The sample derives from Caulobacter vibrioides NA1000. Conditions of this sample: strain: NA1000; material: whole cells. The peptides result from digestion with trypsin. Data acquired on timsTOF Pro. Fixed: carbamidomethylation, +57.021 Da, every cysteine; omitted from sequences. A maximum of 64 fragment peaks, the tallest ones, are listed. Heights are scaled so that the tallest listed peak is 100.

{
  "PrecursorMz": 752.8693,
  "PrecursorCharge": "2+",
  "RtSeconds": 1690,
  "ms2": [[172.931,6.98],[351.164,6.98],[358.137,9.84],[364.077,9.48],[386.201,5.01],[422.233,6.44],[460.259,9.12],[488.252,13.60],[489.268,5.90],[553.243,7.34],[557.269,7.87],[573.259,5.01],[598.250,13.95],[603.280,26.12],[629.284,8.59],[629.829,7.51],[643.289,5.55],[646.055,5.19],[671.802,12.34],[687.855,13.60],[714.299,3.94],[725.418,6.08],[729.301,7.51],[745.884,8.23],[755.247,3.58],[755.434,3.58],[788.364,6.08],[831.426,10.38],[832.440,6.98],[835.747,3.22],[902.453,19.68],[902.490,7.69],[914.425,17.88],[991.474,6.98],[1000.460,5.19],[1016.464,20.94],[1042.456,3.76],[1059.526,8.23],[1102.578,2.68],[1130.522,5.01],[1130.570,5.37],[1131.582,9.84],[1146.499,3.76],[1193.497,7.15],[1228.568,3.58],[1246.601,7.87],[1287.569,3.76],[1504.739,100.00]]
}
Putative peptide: MKDLN[Deamidated]ANDLEAAAK
How sure: 0.50
Alternatives: MKDLN[Deamidated]ANDIEAAAK 0.50
The I/L forms fit the peaks equally well.
Fragment matches, assuming the first: 489.268 y5 | 831.426 y8 | 902.453 y9 | 1130.570 y11 | 488.252 b4 | 603.280 b5 | 788.364 b7 | 1016.464 b9 | 573.259 b10++ | 1287.569 b12 | 1000.460 y10-NH3 | 557.269 y11-NH3++ | 1228.568 y12-NH3 | 358.137 b3-NH3 | 460.259 a4